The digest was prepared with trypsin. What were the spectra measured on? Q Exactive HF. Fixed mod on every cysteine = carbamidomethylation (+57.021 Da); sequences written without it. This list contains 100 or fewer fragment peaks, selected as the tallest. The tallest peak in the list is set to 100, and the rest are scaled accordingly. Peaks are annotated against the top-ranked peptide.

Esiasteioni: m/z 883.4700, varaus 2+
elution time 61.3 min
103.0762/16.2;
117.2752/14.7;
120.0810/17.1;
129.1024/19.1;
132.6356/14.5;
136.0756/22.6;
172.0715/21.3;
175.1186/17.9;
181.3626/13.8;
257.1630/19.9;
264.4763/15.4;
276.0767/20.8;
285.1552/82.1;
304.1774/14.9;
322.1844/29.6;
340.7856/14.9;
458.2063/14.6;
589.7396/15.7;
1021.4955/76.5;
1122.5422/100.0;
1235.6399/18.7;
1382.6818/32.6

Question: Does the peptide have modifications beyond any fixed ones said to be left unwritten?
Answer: No, none.

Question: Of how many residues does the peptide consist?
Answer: Its length is 16 residues.

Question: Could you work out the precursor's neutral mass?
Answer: By the relation M = (m/z − 1.00728) × 2, M is 1764.925 Da.

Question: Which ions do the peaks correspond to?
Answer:
  175.12 y1 +R
  322.18 y2 +F
  1021.50 y9
  1122.54 y10 +T
  1235.64 y11 +L
  1382.68 y12 +F
  172.07 b2 +GN
  285.16 b3 +L
  304.18 y2-H2O
  257.16 a3
  120.08 F immonium

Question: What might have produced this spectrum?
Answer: GNLVFLTGSAQNIEFR
Match confidence: very strong, 99%

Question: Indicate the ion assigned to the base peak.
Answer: The signal at m/z 1122.5422 is annotated y10: the last 10 residues (TGSAQNIEFR), charge 1+.

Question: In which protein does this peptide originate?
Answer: Cubilin (CUBN, O60494), residues 49 to 64.

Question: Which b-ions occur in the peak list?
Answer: b2 and b3.

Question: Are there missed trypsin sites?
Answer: None.